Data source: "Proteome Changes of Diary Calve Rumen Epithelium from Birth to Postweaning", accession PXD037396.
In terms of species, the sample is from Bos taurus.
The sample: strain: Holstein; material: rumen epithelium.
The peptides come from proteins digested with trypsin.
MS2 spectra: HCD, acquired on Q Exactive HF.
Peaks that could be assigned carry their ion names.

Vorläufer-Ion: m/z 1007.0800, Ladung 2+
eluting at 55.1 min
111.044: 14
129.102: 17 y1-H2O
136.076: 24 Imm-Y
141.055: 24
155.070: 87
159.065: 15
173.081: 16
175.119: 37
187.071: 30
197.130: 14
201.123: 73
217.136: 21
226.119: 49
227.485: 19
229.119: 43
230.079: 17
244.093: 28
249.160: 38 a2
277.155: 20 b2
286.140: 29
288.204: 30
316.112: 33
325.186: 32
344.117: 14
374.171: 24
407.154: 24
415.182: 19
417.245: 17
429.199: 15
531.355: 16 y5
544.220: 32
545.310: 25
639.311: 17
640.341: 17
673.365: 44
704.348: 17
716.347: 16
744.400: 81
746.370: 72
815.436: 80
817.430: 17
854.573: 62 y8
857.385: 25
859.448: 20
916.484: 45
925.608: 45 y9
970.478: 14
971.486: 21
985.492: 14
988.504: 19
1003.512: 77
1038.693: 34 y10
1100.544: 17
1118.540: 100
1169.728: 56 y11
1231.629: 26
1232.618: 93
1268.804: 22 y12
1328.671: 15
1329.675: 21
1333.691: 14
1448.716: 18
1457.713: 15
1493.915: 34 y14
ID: IYQDPQVMLAPLISIALK
P(correct): 0.90
Molecular formula: C94H157N21O25S
Calculated monoisotopic mass: 2012.1380 Da
Matched intensity: 18%
Cleavages seen: 8 of 17
Protein match: Phosphoglucomutase-1 (PGM1, Q08DP0)
Location: 528-545
Organism: Bos taurus